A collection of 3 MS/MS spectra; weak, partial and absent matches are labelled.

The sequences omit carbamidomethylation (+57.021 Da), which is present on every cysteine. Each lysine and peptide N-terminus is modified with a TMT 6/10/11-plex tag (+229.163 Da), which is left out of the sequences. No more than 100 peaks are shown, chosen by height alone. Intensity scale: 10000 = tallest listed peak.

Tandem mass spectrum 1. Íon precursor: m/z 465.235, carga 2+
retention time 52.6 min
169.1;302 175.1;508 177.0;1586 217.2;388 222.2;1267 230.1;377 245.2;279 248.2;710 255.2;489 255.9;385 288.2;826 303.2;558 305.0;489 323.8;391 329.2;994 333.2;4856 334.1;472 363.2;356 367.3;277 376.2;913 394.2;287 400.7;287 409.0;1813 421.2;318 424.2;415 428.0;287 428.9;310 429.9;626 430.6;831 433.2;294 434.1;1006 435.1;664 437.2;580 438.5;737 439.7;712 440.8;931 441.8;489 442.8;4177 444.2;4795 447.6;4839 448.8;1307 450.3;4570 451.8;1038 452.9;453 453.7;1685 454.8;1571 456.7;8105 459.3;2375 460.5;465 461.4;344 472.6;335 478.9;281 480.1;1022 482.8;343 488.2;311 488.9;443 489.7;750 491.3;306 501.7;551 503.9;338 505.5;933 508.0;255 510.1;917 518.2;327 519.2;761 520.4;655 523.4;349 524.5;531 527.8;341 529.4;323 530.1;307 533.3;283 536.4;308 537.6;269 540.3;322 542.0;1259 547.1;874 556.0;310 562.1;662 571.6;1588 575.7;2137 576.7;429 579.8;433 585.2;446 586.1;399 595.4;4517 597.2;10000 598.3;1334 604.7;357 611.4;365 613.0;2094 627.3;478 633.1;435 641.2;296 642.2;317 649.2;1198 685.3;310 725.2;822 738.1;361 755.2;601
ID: unknown

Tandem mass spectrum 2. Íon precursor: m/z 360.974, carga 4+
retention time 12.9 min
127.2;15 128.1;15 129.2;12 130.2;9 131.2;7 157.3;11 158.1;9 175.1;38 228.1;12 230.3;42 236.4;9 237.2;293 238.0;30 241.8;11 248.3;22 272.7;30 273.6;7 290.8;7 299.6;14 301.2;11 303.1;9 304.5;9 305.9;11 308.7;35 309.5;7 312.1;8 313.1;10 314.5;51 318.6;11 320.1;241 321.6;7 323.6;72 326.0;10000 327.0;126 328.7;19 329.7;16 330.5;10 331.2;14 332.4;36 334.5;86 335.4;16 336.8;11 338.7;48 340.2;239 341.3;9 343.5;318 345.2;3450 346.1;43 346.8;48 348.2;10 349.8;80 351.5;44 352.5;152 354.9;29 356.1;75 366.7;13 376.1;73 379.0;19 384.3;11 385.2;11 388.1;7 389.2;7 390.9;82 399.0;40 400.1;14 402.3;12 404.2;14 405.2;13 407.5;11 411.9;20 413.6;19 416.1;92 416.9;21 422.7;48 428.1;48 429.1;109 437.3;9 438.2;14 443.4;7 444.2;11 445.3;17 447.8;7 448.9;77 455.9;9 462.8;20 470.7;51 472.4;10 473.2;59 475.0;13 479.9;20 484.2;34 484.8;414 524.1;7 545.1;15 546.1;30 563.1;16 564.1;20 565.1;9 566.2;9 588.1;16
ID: unassigned

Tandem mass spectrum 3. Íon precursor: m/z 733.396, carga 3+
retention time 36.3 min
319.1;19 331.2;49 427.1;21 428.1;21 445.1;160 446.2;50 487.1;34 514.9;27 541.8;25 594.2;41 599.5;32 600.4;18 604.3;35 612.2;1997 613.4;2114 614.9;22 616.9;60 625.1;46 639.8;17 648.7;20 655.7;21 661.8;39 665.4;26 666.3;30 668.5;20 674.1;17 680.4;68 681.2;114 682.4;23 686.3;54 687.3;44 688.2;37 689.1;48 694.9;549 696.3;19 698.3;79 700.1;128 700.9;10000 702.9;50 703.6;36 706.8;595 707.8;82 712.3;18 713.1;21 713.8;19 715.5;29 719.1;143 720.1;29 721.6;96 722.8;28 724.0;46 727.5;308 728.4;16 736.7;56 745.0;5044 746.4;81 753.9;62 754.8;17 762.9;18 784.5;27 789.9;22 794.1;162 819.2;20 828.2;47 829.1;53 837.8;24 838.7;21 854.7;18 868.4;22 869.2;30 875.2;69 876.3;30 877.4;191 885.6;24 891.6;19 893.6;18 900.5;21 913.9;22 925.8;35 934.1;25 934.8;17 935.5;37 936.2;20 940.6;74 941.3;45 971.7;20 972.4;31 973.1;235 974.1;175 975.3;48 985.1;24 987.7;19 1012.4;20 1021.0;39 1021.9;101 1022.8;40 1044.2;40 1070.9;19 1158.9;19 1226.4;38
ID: TNPPTQKPPS(ph)PPVSGR [0.85]; or anything else [0.15]
Bonds covered: 2 of 15
Peak labels:
y6+ 612.2
b7++ 613.4
prec-H3PO4+++ 700.9
prec-H2O+++ 727.5
b10-H3PO4++ 745.0
y9+ 973.1
y9+ 13C 974.1

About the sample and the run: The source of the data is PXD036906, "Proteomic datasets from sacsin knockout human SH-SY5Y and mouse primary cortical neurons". This one is from Mus musculus. Digestion: trypsin. The experiment used CID for fragmentation. Low-resolution MS/MS; allow 0.5 m/z on fragment masses.